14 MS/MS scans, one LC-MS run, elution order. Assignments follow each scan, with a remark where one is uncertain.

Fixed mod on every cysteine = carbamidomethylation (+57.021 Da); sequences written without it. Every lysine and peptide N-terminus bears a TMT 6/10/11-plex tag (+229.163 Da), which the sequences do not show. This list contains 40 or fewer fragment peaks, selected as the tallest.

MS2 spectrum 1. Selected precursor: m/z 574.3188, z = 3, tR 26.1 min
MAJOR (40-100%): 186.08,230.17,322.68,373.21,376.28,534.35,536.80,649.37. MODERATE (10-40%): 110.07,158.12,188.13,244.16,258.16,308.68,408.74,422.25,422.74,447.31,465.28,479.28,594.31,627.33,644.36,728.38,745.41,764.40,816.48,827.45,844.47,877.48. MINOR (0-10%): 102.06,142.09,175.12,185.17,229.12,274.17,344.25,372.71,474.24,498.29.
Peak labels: 376.28 (y1 +K) | 534.35 (y3 +GT) | 649.37 (y4 +D) | 877.48 (y6 +EV) | 644.36 (y10-H2O++) | 102.06 (imm(E)) | 230.17 (cleaved tag)
Interpretation: EGE[Methyl]ATLEVDGTK (prob. 20%) or E[Methyl]GEATLEVDGTK (prob. 20%) or none of these (prob. 60%)

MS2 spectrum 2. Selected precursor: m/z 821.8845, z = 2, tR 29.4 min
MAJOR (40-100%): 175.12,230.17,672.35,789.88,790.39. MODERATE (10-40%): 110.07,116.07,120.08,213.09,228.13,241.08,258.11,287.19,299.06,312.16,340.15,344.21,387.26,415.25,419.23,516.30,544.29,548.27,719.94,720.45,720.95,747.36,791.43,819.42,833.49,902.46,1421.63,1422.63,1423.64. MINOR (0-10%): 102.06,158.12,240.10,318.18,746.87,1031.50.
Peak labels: 175.12 (y1 +R) | 318.18 (y2 +E[Methyl]) | 419.23 (y3 +T) | 548.27 (y4 +E) | 287.19 (b1 +G) | 344.21 (b2 +G) | 415.25 (b3 +A) | 544.29 (b4 +E) | 672.35 (b5 +Q) | 819.42 (b6 +F) | 902.46 (b7-CH4SO) | 1031.50 (b8-CH4SO) | 387.26 (a3) | 516.30 (a4) | 791.43 (a6) | 789.88 (parent-CH4SO++) | 240.10 (int(GAE-H2O)) | 258.11 (int(GAE)) | 102.06 (imm(E)) | 120.08 (imm(F)) | 230.17 (cleaved tag) | 790.39 (parent-CH4SO++ M+1)
Interpretation: GGAEQFM[Oxidation]EETE[Methyl]R (prob. 90%)

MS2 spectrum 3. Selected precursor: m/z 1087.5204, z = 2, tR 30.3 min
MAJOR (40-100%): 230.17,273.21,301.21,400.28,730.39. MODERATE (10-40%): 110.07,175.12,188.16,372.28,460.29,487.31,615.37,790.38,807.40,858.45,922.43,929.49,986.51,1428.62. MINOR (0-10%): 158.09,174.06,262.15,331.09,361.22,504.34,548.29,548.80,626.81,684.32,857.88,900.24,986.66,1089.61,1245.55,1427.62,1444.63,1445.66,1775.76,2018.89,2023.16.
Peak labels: 175.12 (y1 +R) | 262.15 (y2 +S) | 361.22 (y3 +V) | 460.29 (y4 +V) | 807.40 (y6 +W[Dioxidation]E) | 922.43 (y7 +D) | 1245.55 (y10 +GHE) | 301.21 (b1 +A) | 400.28 (b2 +V) | 487.31 (b3 +S) | 615.37 (b4 +Q) | 730.39 (b5 +D) | 858.45 (b6 +Q) | 929.49 (b7 +A) | 986.51 (b8 +G) | 626.81 (b10++ +HE) | 684.32 (b11++ +D) | 857.88 (b13++ +W[Dioxidation]E) | 158.09 (y1-NH3) | 790.38 (y6-NH3) | 1427.62 (y12-NH3) | 273.21 (a1) | 372.28 (a2) | 110.07 (imm(H)) | 230.17 (cleaved tag) | 1428.62 (y12-NH3 M+1)
Interpretation: AVSQDQAGHEDW[Dioxidation]EVVSR (prob. 90%)

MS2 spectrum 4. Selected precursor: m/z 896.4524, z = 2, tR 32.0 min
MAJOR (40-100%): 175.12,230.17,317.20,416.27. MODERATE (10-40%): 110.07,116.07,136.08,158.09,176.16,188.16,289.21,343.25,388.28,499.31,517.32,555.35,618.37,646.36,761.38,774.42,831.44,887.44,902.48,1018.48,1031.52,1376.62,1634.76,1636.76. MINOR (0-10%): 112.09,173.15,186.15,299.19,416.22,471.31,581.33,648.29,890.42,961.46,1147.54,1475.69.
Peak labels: 175.12 (y1 +R) | 648.29 (y5) | 761.38 (y6 +L) | 890.42 (y7 +E) | 961.46 (y8 +A) | 1018.48 (y9 +G) | 1376.62 (y12 +TEQ) | 1475.69 (y13 +V) | 317.20 (b1 +S) | 416.27 (b2 +V) | 517.32 (b3 +T) | 646.36 (b4 +E) | 774.42 (b5 +Q) | 831.44 (b6 +G) | 902.48 (b7 +A) | 1031.52 (b8 +E) | 158.09 (y1-NH3) | 499.31 (b3-H2O) | 289.21 (a1) | 388.28 (a2) | 618.37 (a4) | 887.44 (parent-H2O++) | 112.09 (imm(R-NH3)) | 230.17 (cleaved tag)
Interpretation: SVTEQGAELSNE[Methyl]ER (prob. 45%) or SVTEQGAELSNEE[Methyl]R (prob. 45%)

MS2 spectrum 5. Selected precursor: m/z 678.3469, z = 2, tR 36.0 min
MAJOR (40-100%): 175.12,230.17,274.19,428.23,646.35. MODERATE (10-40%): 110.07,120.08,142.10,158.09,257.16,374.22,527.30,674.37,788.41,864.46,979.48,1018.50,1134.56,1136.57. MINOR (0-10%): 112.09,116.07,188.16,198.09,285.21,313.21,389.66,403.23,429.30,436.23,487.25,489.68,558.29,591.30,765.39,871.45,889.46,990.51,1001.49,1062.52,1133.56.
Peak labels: 175.12 (y1 +R) | 274.19 (y2 +V) | 403.23 (y3 +E) | 765.39 (y6 +FNT) | 864.46 (y7 +V) | 979.48 (y8 +N[Deamidated]) | 591.30 (b3 +M[Oxidation]N[Deamidated]V) | 158.09 (y1-NH3) | 257.16 (y2-NH3) | 487.25 (y4-NH3) | 428.23 (b2-CH4SO) | 527.30 (b3-CH4SO) | 674.37 (b4-CH4SO) | 788.41 (b5-CH4SO) | 889.46 (b6-CH4SO) | 1018.50 (b7-CH4SO) | 646.35 (parent-CH4SO++) | 112.09 (imm(R-NH3)) | 120.08 (imm(F)) | 230.17 (cleaved tag)
Interpretation: M[Oxidation]N[Deamidated]VFNTEVR (prob. 99%)

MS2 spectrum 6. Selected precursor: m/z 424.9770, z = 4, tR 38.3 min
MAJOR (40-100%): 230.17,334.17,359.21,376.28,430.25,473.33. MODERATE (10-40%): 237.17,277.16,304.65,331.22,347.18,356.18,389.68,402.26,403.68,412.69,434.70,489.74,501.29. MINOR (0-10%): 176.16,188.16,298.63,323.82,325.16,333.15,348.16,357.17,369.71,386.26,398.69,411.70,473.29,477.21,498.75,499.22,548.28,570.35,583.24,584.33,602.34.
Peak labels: 376.28 (y1 +K) | 473.33 (y2 +P) | 237.17 (y2++) | 498.75 (y6++) | 548.28 (y7++ +V) | 359.21 (b1 +E) | 430.25 (b2 +A) | 501.29 (b3 +A) | 602.34 (b4 +T) | 570.35 (y3-NH3) | 489.74 (y6-H2O++) | 584.33 (b4-H2O) | 331.22 (a1) | 402.26 (a2) | 473.29 (a3) | 230.17 (cleaved tag)
Interpretation: EAATVEELNPK, carrying a calcium ion in place of two protons (+37.947 Da) at an undetermined site (prob. 90%)

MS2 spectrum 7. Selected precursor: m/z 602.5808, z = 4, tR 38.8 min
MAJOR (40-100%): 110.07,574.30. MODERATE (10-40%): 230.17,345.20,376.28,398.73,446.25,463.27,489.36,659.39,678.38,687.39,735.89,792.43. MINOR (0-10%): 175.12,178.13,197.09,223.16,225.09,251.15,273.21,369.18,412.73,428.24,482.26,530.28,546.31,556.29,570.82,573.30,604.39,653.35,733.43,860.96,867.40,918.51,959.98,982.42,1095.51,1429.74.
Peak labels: 376.28 (y1 +K) | 489.36 (y2 +L) | 604.39 (y3 +D) | 733.43 (y4 +E) | 918.51 (y6 +GQ) | 678.38 (y10++) | 735.89 (y11++ +D) | 792.43 (y12++ +L) | 860.96 (y13++ +H) | 345.20 (b1 +D) | 446.25 (b2 +T) | 574.30 (b3 +Q) | 687.39 (b4 +L) | 412.73 (b5++ +H) | 959.98 (b15++) | 428.24 (b2-H2O) | 556.29 (b3-H2O) | 546.31 (a3) | 659.39 (a4) | 223.16 (int(LH-CO)) | 251.15 (int(LH)) | 110.07 (imm(H)) | 230.17 (cleaved tag)
Interpretation: DTQLHLDD[Dehydrated]ALRGQEDLK (prob. 80%) or none of these (prob. 20%)

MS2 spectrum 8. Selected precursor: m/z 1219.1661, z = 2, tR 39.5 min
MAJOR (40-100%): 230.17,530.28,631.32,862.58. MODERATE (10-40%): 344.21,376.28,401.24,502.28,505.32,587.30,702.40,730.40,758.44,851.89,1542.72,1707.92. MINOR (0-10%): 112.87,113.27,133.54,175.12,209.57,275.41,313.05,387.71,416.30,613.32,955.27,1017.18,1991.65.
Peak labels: 376.28 (y1 +K) | 505.32 (y2 +E) | 862.58 (y3 +K) | 344.21 (b1 +N) | 401.24 (b2 +G) | 530.28 (b3 +E) | 631.32 (b4 +T) | 730.40 (b5 +V) | 613.32 (b4-H2O) | 502.28 (a3) | 702.40 (a5) | 230.17 (cleaved tag)
Interpretation: NGETVPIDEQFDKEK picked at isotope +1 (prob. 75%) or NGETVPIDEQ[Deamidated]FDKEK (prob. 20%)

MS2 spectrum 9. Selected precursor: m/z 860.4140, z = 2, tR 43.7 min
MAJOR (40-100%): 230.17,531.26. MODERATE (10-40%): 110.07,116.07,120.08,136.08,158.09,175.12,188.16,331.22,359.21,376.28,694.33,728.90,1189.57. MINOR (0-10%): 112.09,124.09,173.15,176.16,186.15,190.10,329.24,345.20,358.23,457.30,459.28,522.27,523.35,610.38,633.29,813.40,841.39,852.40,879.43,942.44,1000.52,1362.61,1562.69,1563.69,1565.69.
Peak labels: 175.12 (y1 +R) | 522.27 (y4 +GE[Methyl]F) | 879.43 (y7 +TQQ) | 1189.57 (y9 +YF) | 359.21 (b1 +E) | 531.26 (b3 +GD) | 694.33 (b4 +Y) | 841.39 (b5 +F) | 942.44 (b6 +T) | 158.09 (y1-NH3) | 331.22 (a1) | 813.40 (a5) | 112.09 (imm(R-NH3)) | 120.08 (imm(F)) | 136.08 (imm(Y)) | 230.17 (cleaved tag)
Interpretation: EGDYFTQQGE[Methyl]FR (prob. 85%) or none of these (prob. 15%)

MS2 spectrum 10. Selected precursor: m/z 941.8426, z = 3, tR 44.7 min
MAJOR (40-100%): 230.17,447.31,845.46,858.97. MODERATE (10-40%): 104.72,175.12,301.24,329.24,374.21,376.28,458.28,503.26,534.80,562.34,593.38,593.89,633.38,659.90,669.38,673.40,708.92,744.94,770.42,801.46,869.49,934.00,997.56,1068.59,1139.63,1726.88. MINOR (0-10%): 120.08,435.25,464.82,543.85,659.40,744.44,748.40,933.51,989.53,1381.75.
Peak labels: 376.28 (y1 +K) | 447.31 (y2 +A) | 562.34 (y3 +D) | 633.38 (y4 +A) | 748.40 (y5 +D) | 845.46 (y6 +P) | 329.24 (b1 +V) | 458.28 (b2 +E) | 464.82 (b4++ +LK) | 543.85 (b6++ +GT) | 593.38 (b7++ +V) | 673.40 (b8++ +C) | 708.92 (b9++ +A) | 744.44 (b10++ +A) | 801.46 (b11++ +N) | 858.97 (b12++ +D) | 989.53 (b14++ +FN) | 301.24 (a1) | 120.08 (imm(F)) | 230.17 (cleaved tag) | 593.89 (b7++ M+1) | 744.94 (b10++ M+1)
Interpretation: VELKGTVCAANDFNPDADAK picked at isotope +1 (prob. 99%)

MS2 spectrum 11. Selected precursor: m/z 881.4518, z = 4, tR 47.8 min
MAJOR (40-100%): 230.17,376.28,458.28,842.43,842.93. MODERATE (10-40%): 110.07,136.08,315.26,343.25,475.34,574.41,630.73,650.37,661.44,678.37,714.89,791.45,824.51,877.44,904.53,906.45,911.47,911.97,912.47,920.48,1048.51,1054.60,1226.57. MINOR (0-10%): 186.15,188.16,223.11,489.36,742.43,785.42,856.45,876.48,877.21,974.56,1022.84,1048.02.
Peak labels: 376.28 (y1 +K) | 475.34 (y2 +V) | 574.41 (y3 +V) | 661.44 (y4 +S) | 824.51 (y5 +Y) | 1054.60 (y7 +TE) | 714.89 (y9++ +RW[Dioxidation]) | 856.45 (y12++ +PAD) | 920.48 (y13++ +Q) | 343.25 (b1 +I) | 458.28 (b2 +D) | 678.37 (b4 +GY) | 791.45 (b5 +I) | 904.53 (b6 +I) | 842.43 (b12++) | 906.45 (b13++ +Q) | 1048.02 (b16++ +PAD) | 911.47 (y13-H2O++) | 911.97 (y13-NH3++) | 315.26 (a1) | 650.37 (a4) | 136.08 (imm(Y)) | 230.17 (cleaved tag) | 842.93 (b12++ M+1) | 912.47 (y13-NH3++ M+1) | 1048.51 (b16++ M+1)
Interpretation: IDGYIISYREEDQPADRW[Dioxidation]TEYSVVK (prob. 85%) or none of these (prob. 15%)

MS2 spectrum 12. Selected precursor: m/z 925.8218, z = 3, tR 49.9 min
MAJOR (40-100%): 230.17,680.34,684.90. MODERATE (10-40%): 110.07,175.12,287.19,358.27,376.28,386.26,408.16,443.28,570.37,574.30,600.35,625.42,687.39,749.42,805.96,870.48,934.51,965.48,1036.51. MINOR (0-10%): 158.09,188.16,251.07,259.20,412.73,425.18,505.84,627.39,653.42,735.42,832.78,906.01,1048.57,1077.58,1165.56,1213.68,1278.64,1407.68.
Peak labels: 175.12 (y1 +R) | 425.18 (y3 +SM[Dioxidation]) | 680.34 (y6 +GVV) | 965.48 (y9 +GID) | 1036.51 (y10 +A) | 1165.56 (y11 +E) | 1278.64 (y12 +I) | 1407.68 (y13 +E) | 287.19 (b1 +G) | 386.26 (b2 +V) | 443.28 (b3 +G) | 653.42 (b5 +PI) | 505.84 (b6++ +K) | 570.37 (b7++ +E) | 627.39 (b8++ +N) | 684.90 (b9++ +D) | 749.42 (b10++ +E) | 805.96 (b11++ +I) | 870.48 (b12++ +E) | 906.01 (b13++ +A) | 934.51 (b14++ +G) | 1048.57 (b16++ +ID) | 158.09 (y1-NH3) | 408.16 (y3-NH3) | 259.20 (a1) | 358.27 (a2) | 625.42 (a5) | 251.07 (int(SM[Dioxidation])) | 230.17 (cleaved tag)
Interpretation: GVGPIKENDEIEAGIDGVVSM[Dioxidation]R (prob. 85%) or none of these (prob. 15%)

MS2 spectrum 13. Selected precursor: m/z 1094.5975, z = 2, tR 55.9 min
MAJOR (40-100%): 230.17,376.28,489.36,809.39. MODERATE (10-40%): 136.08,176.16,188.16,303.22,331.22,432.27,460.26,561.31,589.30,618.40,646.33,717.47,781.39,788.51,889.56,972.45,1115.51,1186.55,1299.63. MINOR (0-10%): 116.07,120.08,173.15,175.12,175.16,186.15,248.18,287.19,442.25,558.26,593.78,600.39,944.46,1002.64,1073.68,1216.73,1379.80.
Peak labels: 376.28 (y1 +K) | 489.36 (y2 +L) | 618.40 (y3 +E) | 717.47 (y4 +V) | 788.51 (y5 +A) | 889.56 (y6 +T) | 1002.64 (y7 +I) | 1073.68 (y8 +A) | 1216.73 (y9 +E[Methyl]) | 1379.80 (y10 +Y) | 331.22 (b1 +T) | 460.26 (b2 +E) | 589.30 (b3 +E) | 646.33 (b4 +G) | 809.39 (b5 +Y) | 972.45 (b6 +Y) | 1115.51 (b7 +E[Methyl]) | 1186.55 (b8 +A) | 1299.63 (b9 +I) | 600.39 (y3-H2O) | 442.25 (b2-H2O) | 303.22 (a1) | 432.27 (a2) | 561.31 (a3) | 781.39 (a5) | 944.46 (a6) | 136.08 (imm(Y)) | 230.17 (cleaved tag)
Interpretation: TEEGYYE[Methyl]AITAVELK (prob. 90%)

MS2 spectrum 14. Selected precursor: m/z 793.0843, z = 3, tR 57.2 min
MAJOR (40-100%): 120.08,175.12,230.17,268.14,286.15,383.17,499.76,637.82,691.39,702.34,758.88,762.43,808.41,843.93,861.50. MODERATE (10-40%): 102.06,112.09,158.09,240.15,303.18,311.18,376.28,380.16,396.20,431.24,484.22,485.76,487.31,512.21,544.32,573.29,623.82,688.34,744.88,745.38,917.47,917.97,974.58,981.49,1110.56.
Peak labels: 175.12 (y1 +R) | 303.18 (y2 +Q) | 431.24 (y3 +Q) | 544.32 (y4 +I) | 691.39 (y5 +F) | 762.43 (y6 +A) | 861.50 (y7 +V) | 974.58 (y8 +L) | 499.76 (b4++) | 573.29 (b5++ +F) | 637.82 (b6++ +E) | 702.34 (b7++ +E) | 758.88 (b8++ +L) | 808.41 (b9++ +V) | 843.93 (b10++ +A) | 917.47 (b11++ +F) | 158.09 (y1-NH3) | 286.15 (y2-NH3) | 981.49 (b4-NH3) | 487.31 (int(EK)) | 102.06 (imm(E)) | 112.09 (imm(R-NH3)) | 120.08 (imm(F)) | 230.17 (cleaved tag) | 917.97 (b11++ M+1)
Interpretation: DEKEFEELVAFIQQR + a potassium ion in place of a proton (+37.956 Da) (site open) (prob. 90%)

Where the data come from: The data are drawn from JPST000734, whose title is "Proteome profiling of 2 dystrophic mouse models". The origin of the sample is Mus musculus. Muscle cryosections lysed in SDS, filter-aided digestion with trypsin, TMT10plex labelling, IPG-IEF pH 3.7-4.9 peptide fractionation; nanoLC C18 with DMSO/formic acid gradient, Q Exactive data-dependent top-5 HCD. Recorded for this sample: strain: C57BL/6 background; material: tibialis anterior muscle; health: mixed: healthy and Duchenne muscular dystrophy models; multiplexed genotypes: wild type, mdx, mdx52 (3 mice each); fraction: IEF fraction 32. Protein cleavage by trypsin. Instrument: Q Exactive; fragmentation: HCD.